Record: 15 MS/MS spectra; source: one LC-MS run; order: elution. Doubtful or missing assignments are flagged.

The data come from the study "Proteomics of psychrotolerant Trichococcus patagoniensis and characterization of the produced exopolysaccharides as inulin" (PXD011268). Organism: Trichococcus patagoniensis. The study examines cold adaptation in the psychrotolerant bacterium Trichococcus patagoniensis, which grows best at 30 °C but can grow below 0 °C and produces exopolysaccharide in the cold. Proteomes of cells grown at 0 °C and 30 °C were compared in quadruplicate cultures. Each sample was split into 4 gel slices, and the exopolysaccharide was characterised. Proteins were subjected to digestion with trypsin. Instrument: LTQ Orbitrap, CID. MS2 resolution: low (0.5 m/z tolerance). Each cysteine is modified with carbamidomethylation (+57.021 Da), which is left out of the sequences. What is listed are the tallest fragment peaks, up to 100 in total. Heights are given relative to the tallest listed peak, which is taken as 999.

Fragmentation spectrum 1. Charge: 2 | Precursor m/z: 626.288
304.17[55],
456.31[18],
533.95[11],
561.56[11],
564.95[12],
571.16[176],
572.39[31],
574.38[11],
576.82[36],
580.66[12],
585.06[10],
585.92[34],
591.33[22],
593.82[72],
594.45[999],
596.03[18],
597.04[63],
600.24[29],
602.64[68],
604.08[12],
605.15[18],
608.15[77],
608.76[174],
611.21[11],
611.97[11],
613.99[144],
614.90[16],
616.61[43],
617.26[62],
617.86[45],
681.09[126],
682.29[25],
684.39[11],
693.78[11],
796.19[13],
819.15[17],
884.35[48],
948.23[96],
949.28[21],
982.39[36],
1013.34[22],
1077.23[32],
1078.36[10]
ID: LRGEDTM(ox)EER
Probability: 99%
Competing matches: nothing close
Modified residues: oxidation on M7
Bonds covered: 4 of 9
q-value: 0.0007
Peaks accounted for: b5+ = 571.16, y5+ = 681.09, b8+ = 948.23, precursor-H2O++ = 617.26, y2+ = 304.17, y8+ = 982.39, b9+ = 1077.23, y5+ 13C = 682.29, b8+ 13C = 949.28, b9+ 13C = 1078.36

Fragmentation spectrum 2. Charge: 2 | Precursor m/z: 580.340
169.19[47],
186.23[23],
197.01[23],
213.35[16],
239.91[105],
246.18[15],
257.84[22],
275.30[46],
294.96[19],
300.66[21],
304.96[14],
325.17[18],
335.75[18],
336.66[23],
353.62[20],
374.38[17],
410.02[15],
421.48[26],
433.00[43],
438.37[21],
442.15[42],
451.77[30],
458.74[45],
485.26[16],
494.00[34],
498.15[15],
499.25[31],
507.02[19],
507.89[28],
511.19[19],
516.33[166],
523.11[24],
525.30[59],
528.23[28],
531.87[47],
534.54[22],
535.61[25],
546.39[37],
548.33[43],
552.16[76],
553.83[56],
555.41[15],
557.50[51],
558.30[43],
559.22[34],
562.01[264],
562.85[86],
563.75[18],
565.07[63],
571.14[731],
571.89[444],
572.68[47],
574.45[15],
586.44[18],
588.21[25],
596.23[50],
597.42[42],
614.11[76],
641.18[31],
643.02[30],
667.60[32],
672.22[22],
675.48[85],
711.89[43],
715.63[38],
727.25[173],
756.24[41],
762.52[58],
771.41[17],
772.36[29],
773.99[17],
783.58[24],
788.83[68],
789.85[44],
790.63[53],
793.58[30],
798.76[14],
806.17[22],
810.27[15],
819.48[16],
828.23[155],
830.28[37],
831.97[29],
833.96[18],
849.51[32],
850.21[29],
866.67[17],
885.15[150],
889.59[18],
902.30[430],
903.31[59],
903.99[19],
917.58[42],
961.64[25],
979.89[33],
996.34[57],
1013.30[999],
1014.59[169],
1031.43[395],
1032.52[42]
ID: KELNELTGKK
Probability: 99%
Competing matches: nothing close
Modified residues: none
Bonds covered: 7 of 9
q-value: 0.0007
Peaks accounted for: b9+ = 1013.30, precursor-H2O++ = 571.14, y8+ = 902.30, y9+ = 1031.43, b6+ = 727.25, y9++ = 516.33, b7+ = 828.23, b8+ = 885.15, b2-H2O+ = 239.91, b5+ = 614.11, y8+ 13C = 903.31, b9-NH3+ = 996.34, y4+ = 433.00, y9+ 13C = 1032.52, y5-H2O+ = 528.23

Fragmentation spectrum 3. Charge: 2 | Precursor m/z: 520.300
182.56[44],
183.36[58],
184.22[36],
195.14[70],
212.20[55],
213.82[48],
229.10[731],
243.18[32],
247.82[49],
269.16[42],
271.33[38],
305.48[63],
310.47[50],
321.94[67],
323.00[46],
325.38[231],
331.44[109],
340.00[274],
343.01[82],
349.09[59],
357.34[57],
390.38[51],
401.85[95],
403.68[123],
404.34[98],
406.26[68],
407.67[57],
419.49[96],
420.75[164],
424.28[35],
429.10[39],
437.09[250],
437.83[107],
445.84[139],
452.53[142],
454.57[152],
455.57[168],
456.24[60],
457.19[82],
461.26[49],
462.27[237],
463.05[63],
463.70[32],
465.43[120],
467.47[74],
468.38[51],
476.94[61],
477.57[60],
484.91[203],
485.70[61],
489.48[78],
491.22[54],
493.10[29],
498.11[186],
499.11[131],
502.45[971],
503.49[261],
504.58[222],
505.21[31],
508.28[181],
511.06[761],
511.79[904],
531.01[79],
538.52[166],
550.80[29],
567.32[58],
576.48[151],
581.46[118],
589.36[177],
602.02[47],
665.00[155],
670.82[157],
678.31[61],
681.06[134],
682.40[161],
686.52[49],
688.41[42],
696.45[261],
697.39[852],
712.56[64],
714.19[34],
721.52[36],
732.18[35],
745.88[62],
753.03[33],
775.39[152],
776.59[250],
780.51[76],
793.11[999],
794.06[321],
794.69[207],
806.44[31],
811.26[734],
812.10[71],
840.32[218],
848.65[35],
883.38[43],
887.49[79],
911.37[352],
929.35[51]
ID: KAGTPNKNPL
Probability: 98%
Competing matches: nothing close
Modified residues: none
Bonds covered: 5 of 9
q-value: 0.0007
Peaks accounted for: b7+ = 697.39, precursor-H2O++ = 511.06, b8+ = 811.26, y2+ or a3+ = 229.10, y9+ = 911.37, b4-H2O+ = 340.00, b5-H2O+ = 437.09, y8+ = 840.32, y8++ = 420.75, y6+ = 682.40, y3+ = 343.01, b8+ 13C = 812.10

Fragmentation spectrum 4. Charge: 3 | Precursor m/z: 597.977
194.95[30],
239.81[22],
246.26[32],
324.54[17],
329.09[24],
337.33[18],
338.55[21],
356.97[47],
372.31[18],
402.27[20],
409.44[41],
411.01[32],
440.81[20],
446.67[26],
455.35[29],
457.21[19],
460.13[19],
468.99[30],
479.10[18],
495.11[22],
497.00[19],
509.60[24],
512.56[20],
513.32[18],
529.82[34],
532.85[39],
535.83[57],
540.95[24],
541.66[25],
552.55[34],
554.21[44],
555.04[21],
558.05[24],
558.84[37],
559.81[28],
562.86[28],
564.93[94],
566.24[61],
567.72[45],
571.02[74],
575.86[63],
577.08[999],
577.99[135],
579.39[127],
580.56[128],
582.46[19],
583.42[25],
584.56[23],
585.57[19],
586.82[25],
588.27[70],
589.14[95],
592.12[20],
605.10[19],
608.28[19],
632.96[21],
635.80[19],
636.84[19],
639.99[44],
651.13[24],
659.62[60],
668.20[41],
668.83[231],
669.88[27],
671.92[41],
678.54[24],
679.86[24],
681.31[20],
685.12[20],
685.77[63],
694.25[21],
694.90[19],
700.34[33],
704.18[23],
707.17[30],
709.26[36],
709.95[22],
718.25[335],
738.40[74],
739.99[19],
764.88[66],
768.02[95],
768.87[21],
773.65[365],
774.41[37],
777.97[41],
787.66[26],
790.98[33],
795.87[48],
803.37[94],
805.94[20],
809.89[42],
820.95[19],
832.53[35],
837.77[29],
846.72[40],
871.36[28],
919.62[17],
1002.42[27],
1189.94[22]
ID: VSAVVGTHTHVQTNDAR
Probability: 99%
Competing matches: nothing close
Modified residues: none
Bonds covered: 6 of 16
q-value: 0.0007
Peaks accounted for: b15++ = 773.65, y13++ = 718.25, y12++ = 668.83, y10-H2O++ = 580.56, y14++ = 768.02, y16+++ = 564.93, y7+ or y15++ = 803.37, b4+ = 356.97, y6+ = 704.18

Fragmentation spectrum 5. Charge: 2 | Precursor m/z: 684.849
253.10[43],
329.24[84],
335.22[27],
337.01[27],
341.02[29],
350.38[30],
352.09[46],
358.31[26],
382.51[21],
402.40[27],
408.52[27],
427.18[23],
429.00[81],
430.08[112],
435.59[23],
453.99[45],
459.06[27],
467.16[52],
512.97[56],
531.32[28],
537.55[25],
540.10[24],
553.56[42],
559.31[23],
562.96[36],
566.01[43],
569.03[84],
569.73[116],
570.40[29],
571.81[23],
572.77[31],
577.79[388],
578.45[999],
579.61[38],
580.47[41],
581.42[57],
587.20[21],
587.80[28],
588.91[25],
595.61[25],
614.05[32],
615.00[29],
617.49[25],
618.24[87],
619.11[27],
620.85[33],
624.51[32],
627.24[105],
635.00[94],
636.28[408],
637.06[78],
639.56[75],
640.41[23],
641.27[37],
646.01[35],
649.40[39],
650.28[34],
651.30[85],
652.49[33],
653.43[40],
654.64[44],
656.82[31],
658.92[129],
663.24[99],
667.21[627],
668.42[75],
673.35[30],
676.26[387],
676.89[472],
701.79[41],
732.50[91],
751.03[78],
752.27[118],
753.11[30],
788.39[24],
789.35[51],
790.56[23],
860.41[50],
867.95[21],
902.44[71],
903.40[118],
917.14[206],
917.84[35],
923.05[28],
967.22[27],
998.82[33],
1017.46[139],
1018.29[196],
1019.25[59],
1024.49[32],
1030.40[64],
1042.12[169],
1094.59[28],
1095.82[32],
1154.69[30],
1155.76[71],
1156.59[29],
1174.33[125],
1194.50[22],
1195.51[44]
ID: TLHDNGLSEQVR
Probability: 99%
Competing matches: nothing close
Modified residues: none
Bonds covered: 7 of 11
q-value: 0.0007
Peaks accounted for: y10++ = 577.79, precursor-H2O++ = 676.26, y9+ = 1017.46, y5+ = 618.24, y10-H2O++ = 569.03, y8+ = 902.44, b4+ = 467.16, b3+ = 352.09, y10+ = 1154.69, y4+ = 531.32, y5+ 13C = 619.11, y7+ = 788.39, b11+ = 1194.50

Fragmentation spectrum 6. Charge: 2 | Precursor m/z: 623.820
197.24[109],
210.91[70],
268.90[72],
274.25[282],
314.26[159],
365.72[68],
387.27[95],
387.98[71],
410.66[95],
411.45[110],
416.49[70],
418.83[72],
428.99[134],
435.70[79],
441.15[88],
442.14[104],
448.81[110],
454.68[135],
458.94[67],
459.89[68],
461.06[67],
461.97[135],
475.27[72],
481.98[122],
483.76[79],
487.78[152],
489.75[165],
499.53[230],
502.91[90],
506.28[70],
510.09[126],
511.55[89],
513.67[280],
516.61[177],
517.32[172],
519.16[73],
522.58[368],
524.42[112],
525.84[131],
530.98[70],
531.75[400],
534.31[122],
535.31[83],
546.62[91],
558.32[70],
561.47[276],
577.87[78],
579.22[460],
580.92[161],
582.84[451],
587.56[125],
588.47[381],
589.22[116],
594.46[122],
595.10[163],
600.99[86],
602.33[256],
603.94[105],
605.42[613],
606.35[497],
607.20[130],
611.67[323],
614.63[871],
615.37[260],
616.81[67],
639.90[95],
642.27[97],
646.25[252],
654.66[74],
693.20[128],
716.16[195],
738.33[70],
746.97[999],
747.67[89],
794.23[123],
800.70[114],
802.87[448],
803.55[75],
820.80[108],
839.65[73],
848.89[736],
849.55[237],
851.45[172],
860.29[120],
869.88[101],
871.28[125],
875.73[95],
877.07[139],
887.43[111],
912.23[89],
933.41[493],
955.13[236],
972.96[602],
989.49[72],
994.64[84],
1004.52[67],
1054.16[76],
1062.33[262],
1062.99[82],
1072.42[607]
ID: ALEDATDSGIVR
Probability: 99%
Competing matches: nothing close
Modified residues: none
Bonds covered: 10 of 11
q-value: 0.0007
Peaks accounted for: y7+ = 746.97, precursor-H2O++ = 614.63, b11+ = 1072.42, y9+ = 933.41, y10++ = 531.75, y11++ = 588.47, y2+ = 274.25, y10+ = 1062.33, y6+ = 646.25, b7+ = 716.16, b3+ = 314.26, b4+ = 428.99, b5-H2O+ = 481.98, b9+ = 860.29, y3+ = 387.27

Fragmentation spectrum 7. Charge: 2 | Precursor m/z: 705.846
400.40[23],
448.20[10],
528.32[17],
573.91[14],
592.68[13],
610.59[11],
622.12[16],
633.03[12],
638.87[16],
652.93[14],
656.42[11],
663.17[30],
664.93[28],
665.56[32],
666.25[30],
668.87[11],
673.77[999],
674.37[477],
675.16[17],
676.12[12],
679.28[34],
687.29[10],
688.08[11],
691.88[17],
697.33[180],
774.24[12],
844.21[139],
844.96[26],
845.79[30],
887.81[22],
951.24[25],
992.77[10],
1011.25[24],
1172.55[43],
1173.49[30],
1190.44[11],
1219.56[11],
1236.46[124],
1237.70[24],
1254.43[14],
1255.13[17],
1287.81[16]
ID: RNEQYM(ox)LGLDR
Probability: 98%
Competing matches: nothing close
Modified residues: oxidation on M6
Bonds covered: 3 of 10
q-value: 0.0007
Peaks accounted for: b5-NH3+ = 674.37, b10+ = 1236.46, a5+ = 663.17, b7+ = 951.24, y8+ = 1011.25

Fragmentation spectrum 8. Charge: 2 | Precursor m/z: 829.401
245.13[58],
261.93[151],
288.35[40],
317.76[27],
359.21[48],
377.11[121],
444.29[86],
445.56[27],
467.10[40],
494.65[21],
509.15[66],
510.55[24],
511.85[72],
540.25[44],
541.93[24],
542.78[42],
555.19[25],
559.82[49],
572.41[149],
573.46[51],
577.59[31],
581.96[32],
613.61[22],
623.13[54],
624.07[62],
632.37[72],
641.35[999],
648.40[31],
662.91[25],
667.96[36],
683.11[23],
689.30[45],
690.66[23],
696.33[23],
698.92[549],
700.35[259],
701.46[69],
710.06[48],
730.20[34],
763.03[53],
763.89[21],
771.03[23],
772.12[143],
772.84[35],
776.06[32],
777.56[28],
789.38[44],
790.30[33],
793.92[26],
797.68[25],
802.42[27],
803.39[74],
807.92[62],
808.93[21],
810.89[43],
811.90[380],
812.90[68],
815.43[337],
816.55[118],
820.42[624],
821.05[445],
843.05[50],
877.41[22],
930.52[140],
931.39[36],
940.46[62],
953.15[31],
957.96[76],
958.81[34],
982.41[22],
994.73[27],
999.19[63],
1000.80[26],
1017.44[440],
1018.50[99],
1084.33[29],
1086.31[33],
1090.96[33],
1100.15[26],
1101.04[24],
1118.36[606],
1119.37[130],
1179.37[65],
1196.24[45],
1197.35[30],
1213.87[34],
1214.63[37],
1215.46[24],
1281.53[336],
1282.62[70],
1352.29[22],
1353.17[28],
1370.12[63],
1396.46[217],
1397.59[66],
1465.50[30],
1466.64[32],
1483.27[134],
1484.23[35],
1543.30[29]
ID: NFDYTSDDKQGVIR
Probability: 99%
Competing matches: nothing close
Modified residues: none
Bonds covered: 10 of 13
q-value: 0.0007
Peaks accounted for: b5+ or y11++ = 641.35, precursor-H2O++ = 820.42, y10+ = 1118.36, y12++ = 698.92, y9+ = 1017.44, y7+ = 815.43, y11+ = 1281.53, y6+ = 700.35, y12+ = 1396.46, b2+ = 261.93, y5+ = 572.41, y13++ = 772.12, y8+ = 930.52, y10+ 13C = 1119.37, b3+ = 377.11, y7+ 13C = 816.55, y9+ 13C = 1018.50, y4+ = 444.29, y11+ 13C = 1282.62, y6+ 13C = 701.46, y12+ 13C = 1397.59, b5-NH3+ = 624.07, b2-NH3+ = 245.13, b5-H2O+ = 623.13, y5+ 13C = 573.46, b6-H2O+ = 710.06, b4+ = 540.25, y8+ 13C = 931.39, b9+ = 1086.31, b13-NH3+ = 1466.64, b13-H2O+ = 1465.50

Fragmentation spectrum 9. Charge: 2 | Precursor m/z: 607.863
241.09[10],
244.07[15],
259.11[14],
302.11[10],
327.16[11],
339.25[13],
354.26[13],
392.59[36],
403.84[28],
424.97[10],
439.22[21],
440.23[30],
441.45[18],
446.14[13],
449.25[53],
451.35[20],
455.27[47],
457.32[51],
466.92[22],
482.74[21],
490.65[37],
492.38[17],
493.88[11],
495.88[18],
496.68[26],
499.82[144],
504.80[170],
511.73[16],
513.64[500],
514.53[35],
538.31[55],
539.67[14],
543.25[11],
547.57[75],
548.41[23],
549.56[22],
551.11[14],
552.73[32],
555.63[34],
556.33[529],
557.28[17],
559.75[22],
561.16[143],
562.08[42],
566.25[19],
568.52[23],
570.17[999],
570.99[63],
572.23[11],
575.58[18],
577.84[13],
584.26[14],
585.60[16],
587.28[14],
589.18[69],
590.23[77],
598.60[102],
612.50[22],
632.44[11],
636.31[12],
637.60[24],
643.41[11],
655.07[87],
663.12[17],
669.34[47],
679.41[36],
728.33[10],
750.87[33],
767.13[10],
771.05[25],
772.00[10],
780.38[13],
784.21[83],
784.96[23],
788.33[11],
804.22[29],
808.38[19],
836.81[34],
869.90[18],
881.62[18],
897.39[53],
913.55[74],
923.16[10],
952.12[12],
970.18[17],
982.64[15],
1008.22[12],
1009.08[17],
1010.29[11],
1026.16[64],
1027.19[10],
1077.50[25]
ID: LRGKTVEELLG
Probability: 99%
Competing matches: nothing close
Modified residues: none
Bonds covered: 7 of 10
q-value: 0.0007
Peaks accounted for: b10++ = 570.17, b5+ = 556.33, b9++ = 513.64, b9-H2O++ = 504.80, b10-H2O++ = 561.16, precursor-H2O++ = 598.60, b6+ = 655.07, b7+ = 784.21, b8+ = 913.55, b5-H2O+ = 538.31, b4+ = 455.27, b5+ 13C = 557.28

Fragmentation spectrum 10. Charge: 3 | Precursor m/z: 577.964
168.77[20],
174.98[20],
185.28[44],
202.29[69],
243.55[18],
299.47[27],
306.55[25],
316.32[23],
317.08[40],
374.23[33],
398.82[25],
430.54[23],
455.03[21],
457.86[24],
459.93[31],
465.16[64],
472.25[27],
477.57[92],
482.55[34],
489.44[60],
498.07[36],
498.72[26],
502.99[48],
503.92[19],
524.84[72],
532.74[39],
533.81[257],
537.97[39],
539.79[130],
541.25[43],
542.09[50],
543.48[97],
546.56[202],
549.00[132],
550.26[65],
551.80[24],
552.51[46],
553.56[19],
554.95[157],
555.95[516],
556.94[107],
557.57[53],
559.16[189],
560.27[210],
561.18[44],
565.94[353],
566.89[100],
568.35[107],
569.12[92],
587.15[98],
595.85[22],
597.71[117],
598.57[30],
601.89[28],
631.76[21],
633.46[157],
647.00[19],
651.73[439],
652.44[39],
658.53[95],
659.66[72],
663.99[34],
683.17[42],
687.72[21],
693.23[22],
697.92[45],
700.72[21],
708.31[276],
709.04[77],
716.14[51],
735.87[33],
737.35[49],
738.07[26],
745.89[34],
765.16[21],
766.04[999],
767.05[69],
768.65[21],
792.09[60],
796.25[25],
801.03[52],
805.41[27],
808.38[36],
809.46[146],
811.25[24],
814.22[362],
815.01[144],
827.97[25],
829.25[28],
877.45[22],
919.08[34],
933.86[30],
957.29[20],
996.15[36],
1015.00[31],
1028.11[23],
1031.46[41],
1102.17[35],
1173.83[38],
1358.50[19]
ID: NSDIEAAIAEQSEKVK
Probability: 99%
Competing matches: nothing close
Modified residues: none
Bonds covered: 9 of 15
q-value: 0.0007
Peaks accounted for: y14++ = 766.04, y12++ = 651.73, b8+ = 814.22, y13++ = 708.31, b5+ = 559.16, y15++ = 809.46, y11++ = 587.15, b5-H2O+ = 541.25, y9+ = 1031.46, b3+ = 317.08, y3+ = 374.23, y8++ = 459.93, y10++ = 551.80, b13+ = 1358.50

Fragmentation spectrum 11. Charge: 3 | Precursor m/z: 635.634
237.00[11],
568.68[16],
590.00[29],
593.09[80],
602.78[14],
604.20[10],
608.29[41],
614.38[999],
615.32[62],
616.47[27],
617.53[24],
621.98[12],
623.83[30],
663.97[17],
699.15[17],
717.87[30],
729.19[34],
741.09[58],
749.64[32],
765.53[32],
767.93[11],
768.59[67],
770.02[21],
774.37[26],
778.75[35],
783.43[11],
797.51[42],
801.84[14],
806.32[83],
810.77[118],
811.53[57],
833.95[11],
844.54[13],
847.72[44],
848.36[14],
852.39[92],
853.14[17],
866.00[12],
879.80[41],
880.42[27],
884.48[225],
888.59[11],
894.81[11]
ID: HM(ox)YGM(ox)NERQFATLFK
Probability: 99%
Competing matches: nothing close
Modified residues: oxidation on M2 and oxidation on M5
Bonds covered: 4 of 14
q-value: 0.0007
Peaks accounted for: y14++ = 884.48, y13++ = 810.77, b13++ = 806.32, b13-H2O++ = 797.51, b14++ = 879.80

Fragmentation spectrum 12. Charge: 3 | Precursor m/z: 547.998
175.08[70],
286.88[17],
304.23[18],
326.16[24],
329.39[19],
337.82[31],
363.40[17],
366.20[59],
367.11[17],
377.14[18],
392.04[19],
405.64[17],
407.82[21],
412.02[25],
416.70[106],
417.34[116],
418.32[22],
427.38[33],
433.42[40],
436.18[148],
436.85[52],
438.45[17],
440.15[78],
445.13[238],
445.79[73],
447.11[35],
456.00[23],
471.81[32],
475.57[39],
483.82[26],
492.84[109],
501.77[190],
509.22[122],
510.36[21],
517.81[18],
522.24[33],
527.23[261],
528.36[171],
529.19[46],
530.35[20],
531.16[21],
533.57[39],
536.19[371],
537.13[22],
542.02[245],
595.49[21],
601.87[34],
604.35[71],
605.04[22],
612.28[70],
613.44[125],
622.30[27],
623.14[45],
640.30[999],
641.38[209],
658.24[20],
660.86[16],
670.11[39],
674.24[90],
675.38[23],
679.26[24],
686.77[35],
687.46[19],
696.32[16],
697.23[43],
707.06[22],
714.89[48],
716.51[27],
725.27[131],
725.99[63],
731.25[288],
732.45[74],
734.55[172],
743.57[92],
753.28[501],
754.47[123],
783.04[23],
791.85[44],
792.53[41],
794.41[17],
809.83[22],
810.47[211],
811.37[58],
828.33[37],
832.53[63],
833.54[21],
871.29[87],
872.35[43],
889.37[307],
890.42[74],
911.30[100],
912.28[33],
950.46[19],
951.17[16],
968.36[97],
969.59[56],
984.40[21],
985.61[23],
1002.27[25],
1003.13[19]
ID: RLGISLLGTGKELER
Probability: 99%
Competing matches: nothing close
Modified residues: none
Bonds covered: 11 of 14
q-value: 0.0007
Peaks accounted for: b6+ = 640.30, b7+ = 753.28, y8+ = 889.37, y6+ = 731.25, b5+ = 527.23, precursor-H2O+++ = 542.02, y8++ = 445.13, b8+ = 810.47, b6+ 13C = 641.38, y9++ = 501.77, b14++ or y14-H2O++ = 734.55, y8-H2O++ = 436.18, b14-H2O++ = 725.27, b12++ = 613.44, b7+ 13C = 754.47, b5-H2O+ = 509.22, y9-H2O++ = 492.84, y7++ = 416.70, b9+ = 911.30, b10+ = 968.36, y14++ = 743.57, y5+ = 674.24, b4+ = 440.15, y6+ 13C = 732.45, y8+ 13C = 890.42, y1+ = 175.08, b8+ 13C = 811.37, y13++ = 686.77, y11++ = 601.87, b9+ 13C = 912.28, b6-H2O+ = 622.30, y5+ 13C = 675.38, b5-H2O+ 13C = 510.36

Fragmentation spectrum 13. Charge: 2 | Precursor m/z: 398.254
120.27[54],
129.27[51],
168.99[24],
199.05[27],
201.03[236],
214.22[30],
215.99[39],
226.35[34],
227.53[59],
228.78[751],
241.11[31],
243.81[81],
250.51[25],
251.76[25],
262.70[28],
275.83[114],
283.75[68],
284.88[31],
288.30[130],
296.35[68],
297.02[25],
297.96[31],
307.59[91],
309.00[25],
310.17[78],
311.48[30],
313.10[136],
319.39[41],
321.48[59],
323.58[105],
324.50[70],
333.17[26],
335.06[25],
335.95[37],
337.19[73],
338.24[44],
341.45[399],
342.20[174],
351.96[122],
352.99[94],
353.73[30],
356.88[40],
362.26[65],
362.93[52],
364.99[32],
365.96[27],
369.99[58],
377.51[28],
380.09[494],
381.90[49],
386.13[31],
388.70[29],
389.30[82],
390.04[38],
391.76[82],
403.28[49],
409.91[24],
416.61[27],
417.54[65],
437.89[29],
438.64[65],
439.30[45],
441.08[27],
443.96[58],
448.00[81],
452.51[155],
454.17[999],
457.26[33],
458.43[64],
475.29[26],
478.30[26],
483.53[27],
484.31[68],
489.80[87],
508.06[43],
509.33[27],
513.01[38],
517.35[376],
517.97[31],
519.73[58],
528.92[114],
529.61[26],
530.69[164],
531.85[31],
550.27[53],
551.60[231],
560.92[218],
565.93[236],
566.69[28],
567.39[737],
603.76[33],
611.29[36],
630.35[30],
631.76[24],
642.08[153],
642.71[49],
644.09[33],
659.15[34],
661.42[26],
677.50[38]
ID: DLIPIPK
Probability: 65%
Competing matches: anything else [35%]
Peaks accounted for: y4+ = 454.17, b2+ = 228.78, y5+ = 567.39, a2+ = 201.03, b3+ = 342.20, precursor-H2O++ = 389.30

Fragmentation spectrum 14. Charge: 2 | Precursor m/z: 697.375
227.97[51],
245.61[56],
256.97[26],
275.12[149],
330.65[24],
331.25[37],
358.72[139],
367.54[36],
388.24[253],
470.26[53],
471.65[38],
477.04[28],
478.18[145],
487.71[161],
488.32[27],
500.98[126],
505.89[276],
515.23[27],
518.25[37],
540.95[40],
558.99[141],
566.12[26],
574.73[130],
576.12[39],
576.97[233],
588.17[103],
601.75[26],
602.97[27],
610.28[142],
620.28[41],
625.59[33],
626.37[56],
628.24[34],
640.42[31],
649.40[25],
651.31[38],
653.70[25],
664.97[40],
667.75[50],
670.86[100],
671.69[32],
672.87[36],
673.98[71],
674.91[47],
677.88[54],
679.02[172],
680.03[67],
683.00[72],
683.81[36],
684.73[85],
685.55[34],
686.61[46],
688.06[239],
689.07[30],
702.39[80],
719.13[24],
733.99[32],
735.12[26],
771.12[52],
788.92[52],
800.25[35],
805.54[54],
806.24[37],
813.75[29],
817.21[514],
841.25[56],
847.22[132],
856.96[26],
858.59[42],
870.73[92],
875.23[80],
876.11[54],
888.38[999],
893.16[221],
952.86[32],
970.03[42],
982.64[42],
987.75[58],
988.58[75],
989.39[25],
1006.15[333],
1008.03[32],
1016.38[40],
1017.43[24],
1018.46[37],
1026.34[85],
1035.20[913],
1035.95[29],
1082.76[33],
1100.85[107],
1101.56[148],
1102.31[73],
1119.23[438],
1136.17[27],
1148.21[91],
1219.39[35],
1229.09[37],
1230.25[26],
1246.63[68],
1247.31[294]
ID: SSALFADNSLIQK
Probability: 99%
Competing matches: nothing close
Modified residues: none
Bonds covered: 10 of 12
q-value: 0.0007
Peaks accounted for: y8+ = 888.38, y9+ = 1035.20, y7+ = 817.21, b11+ = 1119.23, b10+ = 1006.15, b12+ = 1247.31, b5+ = 505.89, y3+ = 388.24, precursor-H2O++ = 688.06, b6+ = 576.97, b9+ = 893.16, y2+ = 275.12, y11++ = 610.28, b6-H2O+ = 558.99, b4+ = 358.72, y10++ = 574.73, y4+ = 500.98, y5+ = 588.17, y10+ = 1148.21, b7-H2O+ = 673.98

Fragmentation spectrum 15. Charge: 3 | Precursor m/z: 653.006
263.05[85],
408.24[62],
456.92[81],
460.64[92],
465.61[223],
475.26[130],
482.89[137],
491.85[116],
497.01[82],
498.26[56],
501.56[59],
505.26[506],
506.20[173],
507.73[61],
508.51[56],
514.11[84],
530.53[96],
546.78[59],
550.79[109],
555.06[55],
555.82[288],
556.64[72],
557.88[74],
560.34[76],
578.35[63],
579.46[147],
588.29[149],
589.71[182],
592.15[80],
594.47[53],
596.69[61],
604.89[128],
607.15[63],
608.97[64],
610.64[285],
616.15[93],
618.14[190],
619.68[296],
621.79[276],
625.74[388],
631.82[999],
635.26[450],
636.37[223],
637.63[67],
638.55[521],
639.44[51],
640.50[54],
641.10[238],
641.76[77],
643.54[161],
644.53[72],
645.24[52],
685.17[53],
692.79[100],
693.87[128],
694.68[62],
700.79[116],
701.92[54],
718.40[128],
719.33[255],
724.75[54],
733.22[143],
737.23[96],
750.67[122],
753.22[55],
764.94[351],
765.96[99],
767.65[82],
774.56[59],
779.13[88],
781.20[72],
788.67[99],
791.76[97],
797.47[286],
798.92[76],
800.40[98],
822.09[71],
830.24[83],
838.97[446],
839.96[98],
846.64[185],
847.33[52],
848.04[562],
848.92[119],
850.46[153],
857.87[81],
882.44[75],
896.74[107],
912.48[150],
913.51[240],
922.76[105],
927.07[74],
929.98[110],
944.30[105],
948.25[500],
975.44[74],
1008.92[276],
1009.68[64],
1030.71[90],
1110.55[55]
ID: M(ox)DTQNIKTPFFIFNPK
Probability: 99%
Competing matches: nothing close
Modified residues: oxidation on M1
Bonds covered: 10 of 15
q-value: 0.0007
Peaks accounted for: y14++ = 848.04, y4+ or y8++ = 505.26, b8+ = 948.25, y14-H2O++ = 838.97, y6+ = 764.94, y10++ = 619.68, y9++ = 555.82, y13++ = 797.47, b6+ = 719.33, y5+ = 618.14, y7+ = 912.48, y12++ = 733.22, b4+ = 491.85, y6+ 13C = 765.96, b13++ = 800.40, b2+ = 263.05, b7-NH3+ = 830.24, b10++ = 596.69, y9+ = 1110.55, b7+ = 847.33